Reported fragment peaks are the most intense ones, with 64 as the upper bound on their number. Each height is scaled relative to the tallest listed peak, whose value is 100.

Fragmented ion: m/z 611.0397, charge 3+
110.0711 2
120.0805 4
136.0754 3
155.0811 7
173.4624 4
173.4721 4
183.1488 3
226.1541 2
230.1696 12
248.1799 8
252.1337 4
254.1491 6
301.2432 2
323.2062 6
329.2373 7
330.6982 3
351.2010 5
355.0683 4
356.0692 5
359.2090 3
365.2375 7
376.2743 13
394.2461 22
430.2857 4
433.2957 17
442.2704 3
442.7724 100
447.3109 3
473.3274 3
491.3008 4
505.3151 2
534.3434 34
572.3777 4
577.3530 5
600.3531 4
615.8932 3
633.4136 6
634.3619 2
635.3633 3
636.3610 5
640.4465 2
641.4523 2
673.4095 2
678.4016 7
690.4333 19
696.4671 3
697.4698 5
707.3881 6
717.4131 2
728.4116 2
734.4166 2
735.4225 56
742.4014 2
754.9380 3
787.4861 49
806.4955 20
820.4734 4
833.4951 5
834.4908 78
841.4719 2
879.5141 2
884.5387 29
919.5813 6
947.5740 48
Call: (tmt)-VTFTGVLPPGVTGK(tmt)
Estimated probability: 99%
Close rivals: none found
Molecular formula: C80[13C]8H145N17[15N]2O22; Calculated mass: 1830.1021 Da; Precursor mass error: -2.6 ppm; Explained intensity: 81%; Bond coverage: 13 of 13; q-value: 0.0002; Observed mass: 1830.097 Da
What each peak is:
m/z 120.0805: imm. F
m/z 155.0811: int. PG
m/z 230.1696: whole tag
m/z 252.1337: int. PPG
m/z 254.1491: int. PGV
m/z 301.2432: a1
m/z 329.2373: b1
m/z 351.2010: int. PPGV
m/z 376.2743: y1
m/z 394.2461: y6 2+
m/z 430.2857: b2
m/z 433.2957: y2
m/z 442.7724: y7 2+
m/z 534.3434: y3
m/z 577.3530: b3
m/z 633.4136: y4
m/z 673.4095: y5-NH3
m/z 678.4016: b4
m/z 690.4333: y5
m/z 717.4131: b5-H2O
m/z 735.4225: b5
m/z 787.4861: y6
m/z 806.4955: a6
m/z 834.4908: b6
m/z 884.5387: y7
m/z 919.5813: a7
m/z 947.5740: b7

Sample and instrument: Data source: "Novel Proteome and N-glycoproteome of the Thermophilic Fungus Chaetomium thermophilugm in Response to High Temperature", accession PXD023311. In terms of species, the sample is from Thermochaetoides thermophila. The digest was prepared with trypsin. Fragment spectra were generated by HCD and measured on Q Exactive Plus.